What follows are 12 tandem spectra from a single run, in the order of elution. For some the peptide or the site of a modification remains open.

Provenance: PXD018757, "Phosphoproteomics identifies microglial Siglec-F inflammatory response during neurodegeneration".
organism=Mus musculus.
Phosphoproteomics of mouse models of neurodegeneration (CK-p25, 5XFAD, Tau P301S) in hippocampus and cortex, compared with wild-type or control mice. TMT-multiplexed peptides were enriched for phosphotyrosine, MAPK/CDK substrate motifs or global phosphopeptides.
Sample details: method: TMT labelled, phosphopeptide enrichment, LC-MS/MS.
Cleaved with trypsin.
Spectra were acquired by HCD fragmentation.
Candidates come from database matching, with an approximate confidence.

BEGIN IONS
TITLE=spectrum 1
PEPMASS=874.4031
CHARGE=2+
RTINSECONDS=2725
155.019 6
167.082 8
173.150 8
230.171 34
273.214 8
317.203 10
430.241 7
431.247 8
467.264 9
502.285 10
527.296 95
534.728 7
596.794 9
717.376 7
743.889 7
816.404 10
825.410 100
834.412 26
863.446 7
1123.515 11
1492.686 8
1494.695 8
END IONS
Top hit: [+229.1629]-SNATNSSYS[+79.9663]PPTGR (0.70) or [+229.1629]-SNATNSS[+79.9663]YSPPTGR (0.10) or [+229.1629]-SNATNS[+79.9663]SYSPPTGR (0.05)
The fragments leave the site open.
What each peak is, assuming the first: 230.171 is tag ion; 317.203 is b1; 430.241 is y4; 431.247 is b2; 502.285 is b3; 527.296 is y5; 717.376 is b5; 825.410 is precursor-H3PO4^2

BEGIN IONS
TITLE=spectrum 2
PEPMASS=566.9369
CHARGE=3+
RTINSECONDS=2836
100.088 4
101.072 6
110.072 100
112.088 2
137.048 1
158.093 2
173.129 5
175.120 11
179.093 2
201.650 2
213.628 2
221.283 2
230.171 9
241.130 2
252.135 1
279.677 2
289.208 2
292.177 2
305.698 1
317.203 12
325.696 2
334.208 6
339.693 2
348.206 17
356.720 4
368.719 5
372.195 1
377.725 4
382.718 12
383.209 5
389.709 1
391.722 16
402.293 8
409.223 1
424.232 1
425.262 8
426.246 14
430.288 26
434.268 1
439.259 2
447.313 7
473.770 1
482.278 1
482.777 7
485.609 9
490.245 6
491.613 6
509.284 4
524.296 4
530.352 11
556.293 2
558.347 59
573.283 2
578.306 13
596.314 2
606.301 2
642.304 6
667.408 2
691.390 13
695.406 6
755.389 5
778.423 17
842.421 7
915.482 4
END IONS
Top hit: [+229.1629]-SIQHS[+79.9663]ISM[+15.9949]PAM[+15.9949]R (0.75) or [+229.1629]-SIQHSIS[+79.9663]M[+15.9949]PAM[+15.9949]R (0.20)
The fragments leave the site open.
What each peak is, assuming the first: 101.072 is immonium Q; 110.072 is immonium H; 112.088 is immonium R-NH3; 158.093 is y1-NH3; 175.120 is y1; 230.171 is tag ion; 289.208 is a1; 317.203 is b1; 339.693 is b4-NH3^2; 348.206 is b4^2; 382.718 is b5-H3PO4^2; 402.293 is a2; 426.246 is y4-CH4SO; 430.288 is b2; 439.259 is b6-H3PO4^2; 482.777 is b7-H3PO4^2; 490.245 is y4; 530.352 is a3; 556.293 is b8-H3PO4^2; 558.347 is b3; 573.283 is y5-CH4SO; 667.408 is a4; 695.406 is b4

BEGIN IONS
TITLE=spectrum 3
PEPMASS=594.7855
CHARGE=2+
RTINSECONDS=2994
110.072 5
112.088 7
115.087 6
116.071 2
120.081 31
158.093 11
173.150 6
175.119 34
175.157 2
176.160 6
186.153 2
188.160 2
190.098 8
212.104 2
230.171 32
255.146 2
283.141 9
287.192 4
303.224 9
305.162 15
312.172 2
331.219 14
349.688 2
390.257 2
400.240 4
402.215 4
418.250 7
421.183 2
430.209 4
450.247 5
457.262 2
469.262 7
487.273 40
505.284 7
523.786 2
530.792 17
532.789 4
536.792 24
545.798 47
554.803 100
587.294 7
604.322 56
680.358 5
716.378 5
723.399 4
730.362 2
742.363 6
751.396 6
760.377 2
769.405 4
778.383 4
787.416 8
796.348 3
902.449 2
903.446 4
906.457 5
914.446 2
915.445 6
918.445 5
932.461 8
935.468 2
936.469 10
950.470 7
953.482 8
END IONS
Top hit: [+229.1629]-TSS[+79.9663]PGGAFR (0.98)
Precursor mass error: +2.1 ppm | Intensity explained: 52% | Bond coverage: 6 of 8 | Order not shown by the fragments: P4-G5, A7-F8
What each peak is: 112.088 is immonium R-NH3; 120.081 is immonium F; 158.093 is y1-NH3; 175.119 is y1; 212.104 is int. PGG; 230.171 is tag ion; 283.141 is int. PGGA; 303.224 is a1; 305.162 is y2-NH3; 331.219 is b1; 390.257 is a2; 400.240 is b2-H2O; 418.250 is b2; 430.209 is int. PGGAF; 450.247 is y4; 487.273 is b3-H3PO4; 545.798 is precursor-H3PO4^2; 587.294 is y6-NH3; 604.322 is y6; 760.377 is y8-H3PO4; 769.405 is b7-H3PO4; 796.348 is b6

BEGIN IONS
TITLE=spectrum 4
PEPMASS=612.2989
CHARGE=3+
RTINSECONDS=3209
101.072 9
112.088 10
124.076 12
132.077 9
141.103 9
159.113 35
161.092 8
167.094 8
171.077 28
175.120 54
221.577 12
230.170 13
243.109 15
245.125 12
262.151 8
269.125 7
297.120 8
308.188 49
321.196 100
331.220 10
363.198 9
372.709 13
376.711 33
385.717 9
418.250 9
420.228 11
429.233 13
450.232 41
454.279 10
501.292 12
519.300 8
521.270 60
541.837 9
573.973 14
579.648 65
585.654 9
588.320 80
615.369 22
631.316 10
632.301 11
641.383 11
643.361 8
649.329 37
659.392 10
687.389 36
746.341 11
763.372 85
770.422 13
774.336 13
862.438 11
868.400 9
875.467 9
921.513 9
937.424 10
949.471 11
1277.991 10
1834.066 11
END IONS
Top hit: [+229.1629]-TSTS[+79.9663]VTSVNQASTSR (0.90)
Precursor mass error: +4.2 ppm | Intensity explained: 50% | Bond coverage: 12 of 14 | Order not shown by the fragments: S4-T6
What each peak is: 101.072 is immonium Q; 112.088 is immonium R-NH3; 175.120 is y1; 230.170 is tag ion; 243.109 is int. NQ; 245.125 is y2-NH3; 262.151 is y2; 331.220 is b1; 363.198 is y3; 418.250 is b2; 450.232 is y4; 501.292 is b3-H2O; 519.300 is b3; 521.270 is y5; 588.320 is b4-H3PO4; 631.316 is y6-H2O; 632.301 is y6-NH3; 649.329 is y6; 687.389 is b5-H3PO4; 746.341 is y7-NH3; 763.372 is y7; 862.438 is y8; 868.400 is b6-H2O; 875.467 is b7-H3PO4; 949.471 is y9

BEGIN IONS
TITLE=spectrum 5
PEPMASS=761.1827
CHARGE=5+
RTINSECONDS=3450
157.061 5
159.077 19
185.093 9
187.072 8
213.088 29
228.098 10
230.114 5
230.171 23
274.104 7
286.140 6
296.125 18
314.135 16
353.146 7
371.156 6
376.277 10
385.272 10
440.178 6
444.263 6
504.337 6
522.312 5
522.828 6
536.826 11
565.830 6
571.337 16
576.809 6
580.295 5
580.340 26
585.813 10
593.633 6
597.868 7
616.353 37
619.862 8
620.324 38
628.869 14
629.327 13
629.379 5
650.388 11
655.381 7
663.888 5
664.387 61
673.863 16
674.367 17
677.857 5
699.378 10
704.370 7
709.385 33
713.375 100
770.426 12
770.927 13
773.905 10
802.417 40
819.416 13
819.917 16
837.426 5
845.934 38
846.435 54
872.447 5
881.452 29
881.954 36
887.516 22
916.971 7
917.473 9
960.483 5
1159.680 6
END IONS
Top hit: [+229.1629]-K[+229.1629]LS[+79.9663]SSESPAPDTGSSAASGEADTSRPGTQQK[+229.1629] (0.80) or [+229.1629]-K[+229.1629]LSS[+79.9663]SESPAPDTGSSAASGEADTSRPGTQQK[+229.1629] (0.10) or [+229.1629]-K[+229.1629]LSSS[+79.9663]ESPAPDTGSSAASGEADTSRPGTQQK[+229.1629] (0.05)
The fragments leave the site open.
What each peak is, assuming the first: 159.077 is int. TG; 185.093 is int. SP; 187.072 is int. GE; 213.088 is int. PD; 230.114 is int. TQ; 230.171 is tag ion; 274.104 is int. DTG; 296.125 is int. ESP-H2O; 314.135 is int. ESP; 371.156 is int. PDTG; 376.277 is y1; 385.272 is b3-H3PO4^2; 444.263 is y6^2; 504.337 is y2; 522.312 is y7^2; 536.826 is b6-H3PO4^2; 565.830 is y8^2; 576.809 is b6-H2O^2; 580.340 is b7-H3PO4^2; 585.813 is b6^2; 616.353 is y9^2; 620.324 is b7-H2O^2; 628.869 is b8-H3PO4^2; 629.327 is b7^2; 664.387 is b9-H3PO4^2; 673.863 is y10^2; 674.367 is y10^2 isotope; 677.857 is b8^2; 704.370 is b9-H2O^2; 709.385 is y11^2; 713.375 is b9^2; 770.426 is b11-H3PO4^2; 770.927 is b11-H3PO4^2 isotope; 773.905 is y12^2; 802.417 is y13^2; 819.416 is b11^2; 819.917 is b11^2 isotope; 837.426 is y14-NH3^2; 845.934 is y14^2; 846.435 is y14^2 isotope; 872.447 is y15-H2O^2; 881.452 is y15^2; 881.954 is y15^2 isotope; 887.516 is y6; 916.971 is y16^2; 917.473 is y16^2 isotope; 960.483 is y17^2; 1159.680 is b7-H3PO4

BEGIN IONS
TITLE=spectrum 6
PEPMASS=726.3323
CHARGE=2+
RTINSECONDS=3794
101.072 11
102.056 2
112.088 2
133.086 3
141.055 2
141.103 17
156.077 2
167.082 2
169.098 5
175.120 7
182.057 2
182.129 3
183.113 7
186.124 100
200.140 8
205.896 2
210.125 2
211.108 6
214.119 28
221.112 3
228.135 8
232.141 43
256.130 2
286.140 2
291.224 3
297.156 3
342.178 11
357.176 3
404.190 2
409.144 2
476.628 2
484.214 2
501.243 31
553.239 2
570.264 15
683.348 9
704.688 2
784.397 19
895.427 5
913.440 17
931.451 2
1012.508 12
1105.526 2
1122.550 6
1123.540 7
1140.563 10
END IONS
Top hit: [+42.0106]-GVEIETIS[+79.9663]PGDGR (0.90)
Precursor mass error: +11.0 ppm | Intensity explained: 33% | Bond coverage: 4 of 12 | Order not shown by the fragments: G1-S8, G10-D11
What each peak is: 102.056 is immonium E; 112.088 is immonium R-NH3; 175.120 is y1; 232.141 is y2; 342.178 is y7-H3PO4^2; 404.190 is y4; 484.214 is y5-NH3; 501.243 is y5; 570.264 is y6-H3PO4; 683.348 is y7-H3PO4; 913.440 is y9-H3PO4

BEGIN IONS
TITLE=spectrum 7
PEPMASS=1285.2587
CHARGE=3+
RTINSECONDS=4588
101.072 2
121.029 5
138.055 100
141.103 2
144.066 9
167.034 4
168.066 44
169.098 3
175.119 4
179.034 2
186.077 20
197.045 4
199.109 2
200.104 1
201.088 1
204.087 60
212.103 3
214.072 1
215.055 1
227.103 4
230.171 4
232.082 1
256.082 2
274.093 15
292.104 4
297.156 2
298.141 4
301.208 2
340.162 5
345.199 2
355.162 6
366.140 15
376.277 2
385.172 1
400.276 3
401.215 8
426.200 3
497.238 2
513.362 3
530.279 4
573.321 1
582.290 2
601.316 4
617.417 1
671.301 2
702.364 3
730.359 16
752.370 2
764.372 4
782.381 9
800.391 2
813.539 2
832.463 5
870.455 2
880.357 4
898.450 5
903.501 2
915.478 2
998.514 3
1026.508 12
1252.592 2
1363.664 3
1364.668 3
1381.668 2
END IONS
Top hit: [+229.1629]-DGQAEPAQPEQAAEAPAESSAQPNQLEPGASS[+79.9663]PER (0.75) or [+229.1629]-DGQAEPAQPEQAAEAPAESSAQPNQLEPGAS[+79.9663]SPER (0.15)
The fragments leave the site open.
What each peak is, assuming the first: 101.072 is immonium Q; 175.119 is y1; 230.171 is tag ion; 345.199 is b1; 401.215 is y3; 530.279 is b3; 573.321 is a4; 601.316 is b4; 702.364 is a5; 730.359 is b5; 782.381 is y8-H3PO4; 870.455 is a7; 880.357 is y8; 898.450 is b7; 998.514 is a8; 1026.508 is b8; 1363.664 is y13-H3PO4; 1364.668 is y13-H3PO4 isotope

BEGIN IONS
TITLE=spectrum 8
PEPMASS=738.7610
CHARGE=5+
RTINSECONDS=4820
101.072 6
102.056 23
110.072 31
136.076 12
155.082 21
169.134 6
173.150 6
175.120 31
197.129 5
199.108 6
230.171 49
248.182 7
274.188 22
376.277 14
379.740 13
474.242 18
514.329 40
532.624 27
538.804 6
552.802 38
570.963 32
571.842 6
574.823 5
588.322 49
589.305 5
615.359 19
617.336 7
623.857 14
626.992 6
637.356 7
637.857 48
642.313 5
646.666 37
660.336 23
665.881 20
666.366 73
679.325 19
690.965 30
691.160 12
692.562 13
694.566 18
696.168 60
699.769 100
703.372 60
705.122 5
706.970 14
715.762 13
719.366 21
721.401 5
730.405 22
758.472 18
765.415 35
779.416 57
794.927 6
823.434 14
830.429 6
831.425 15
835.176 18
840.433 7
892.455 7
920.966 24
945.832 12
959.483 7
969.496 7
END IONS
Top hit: [+229.1629]-ENGK[+229.1629]S[+79.9663]EAVGPEPGSS[+79.9663]GEETSDAVVPEK[+229.1629]R (0.40) or [+229.1629]-ENGK[+229.1629]S[+79.9663]EAVGPEPGS[+79.9663]SGEETSDAVVPEK[+229.1629]R (0.40) or [+229.1629]-ENGK[+229.1629]SEAVGPEPGS[+79.9663]S[+79.9663]GEETSDAVVPEK[+229.1629]R (0.10)
The fragments leave the site open.
What each peak is, assuming the first: 102.056 is immonium E; 175.120 is y1; 230.171 is tag ion; 379.740 is y4^2; 514.329 is y7^2; 571.842 is y8^2; 615.359 is y9^2; 665.881 is y10^2; 721.401 is y11-H2O^2; 730.405 is y11^2; 758.472 is y4; 794.927 is y12^2; 823.434 is y13^2

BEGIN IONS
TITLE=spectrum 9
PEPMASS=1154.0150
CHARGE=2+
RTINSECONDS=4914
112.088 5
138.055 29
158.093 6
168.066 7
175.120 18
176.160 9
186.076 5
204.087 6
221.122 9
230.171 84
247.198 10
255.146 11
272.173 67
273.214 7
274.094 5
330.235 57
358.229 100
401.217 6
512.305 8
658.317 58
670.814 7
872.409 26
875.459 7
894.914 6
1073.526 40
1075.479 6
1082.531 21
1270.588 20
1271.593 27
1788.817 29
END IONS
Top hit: [+229.1629]-QPGM[+15.9949]GPGS[+79.9663]PVSDVDQEEPR (0.90)
Precursor mass error: +2.8 ppm | Intensity explained: 71% | Bond coverage: 8 of 18 | Order not shown by the fragments: P2-G3, M4-S8, P9-D12, V13-D14, Q15-E16
What each peak is: 112.088 is immonium R-NH3; 158.093 is y1-NH3; 175.120 is y1; 230.171 is tag ion; 255.146 is y2-NH3; 272.173 is y2; 330.235 is a1; 358.229 is b1; 401.217 is y3; 512.305 is b3; 658.317 is y5; 872.409 is y7; 1270.588 is y11; 1271.593 is y11 isotope

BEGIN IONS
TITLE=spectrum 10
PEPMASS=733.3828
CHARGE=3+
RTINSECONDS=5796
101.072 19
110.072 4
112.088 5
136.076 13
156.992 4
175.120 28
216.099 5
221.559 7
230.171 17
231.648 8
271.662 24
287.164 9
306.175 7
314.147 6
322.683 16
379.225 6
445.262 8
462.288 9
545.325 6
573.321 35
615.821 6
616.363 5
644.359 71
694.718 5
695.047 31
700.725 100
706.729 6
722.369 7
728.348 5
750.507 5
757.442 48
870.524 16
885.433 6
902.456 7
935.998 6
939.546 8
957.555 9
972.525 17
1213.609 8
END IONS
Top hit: [+229.1629]-TNQAILSQLYQS[+79.9663]PNRR (0.98)
Precursor mass error: +2.6 ppm | Intensity explained: 74% | Bond coverage: 8 of 15 | Order not shown by the fragments: T1-N2, Q8-S12, P13-R15
What each peak is: 101.072 is immonium Q; 112.088 is immonium R-NH3; 136.076 is immonium Y; 175.120 is y1; 216.099 is int. SQ; 230.171 is tag ion; 271.662 is y4^2; 306.175 is y5-H3PO4^2; 314.147 is int. NQA; 445.262 is b2; 545.325 is a3; 573.321 is b3; 615.821 is y10-H3PO4^2; 616.363 is a4; 644.359 is b4; 700.725 is precursor-H3PO4^3; 757.442 is b5; 870.524 is b6; 902.456 is y7-H3PO4; 939.546 is b7-H2O; 957.555 is b7

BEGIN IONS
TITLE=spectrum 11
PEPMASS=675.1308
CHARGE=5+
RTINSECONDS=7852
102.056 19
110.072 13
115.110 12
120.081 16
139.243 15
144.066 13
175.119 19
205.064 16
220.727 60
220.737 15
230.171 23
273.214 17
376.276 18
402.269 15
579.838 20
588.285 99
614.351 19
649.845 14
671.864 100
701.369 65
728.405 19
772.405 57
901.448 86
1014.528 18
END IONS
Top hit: [+229.1629]-NEDLAELLNGM[+15.9949]DEELDS[+79.9663]PEELGTK[+229.1629]R (0.90)
Precursor mass error: +8.4 ppm | Intensity explained: 75% | Bond coverage: 8 of 24 | Order not shown by the fragments: N1-D3, L8-S17, P18-E20, L21-K24
What each peak is: 102.056 is immonium E; 175.119 is y1; 205.064 is int. GM[+15.9949]; 230.171 is tag ion; 402.269 is y5^2; 579.838 is y8^2; 588.285 is b3; 614.351 is y9-H3PO4^2; 671.864 is y10-H3PO4^2; 701.369 is b4; 728.405 is y11-H3PO4^2; 772.405 is b5; 901.448 is b6; 1014.528 is b7

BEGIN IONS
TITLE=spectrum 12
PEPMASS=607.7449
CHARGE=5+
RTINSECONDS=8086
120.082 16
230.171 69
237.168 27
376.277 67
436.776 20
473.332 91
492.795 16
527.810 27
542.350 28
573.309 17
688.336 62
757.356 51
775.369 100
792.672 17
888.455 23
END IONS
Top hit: [+229.1629]-DVEDSLPIK[+229.1629]ESAQAVAVALS[+79.9663]PK[+229.1629] (0.90)
Precursor mass error: +9.0 ppm | Intensity explained: 85% | Bond coverage: 6 of 21 | Order not shown by the fragments: D1-E3, P7-S20
What each peak is: 230.171 is tag ion; 237.168 is y2^2; 376.277 is y1; 473.332 is y2; 542.350 is y3-H3PO4; 573.309 is b3; 688.336 is b4; 757.356 is b5-H2O; 775.369 is b5; 888.455 is b6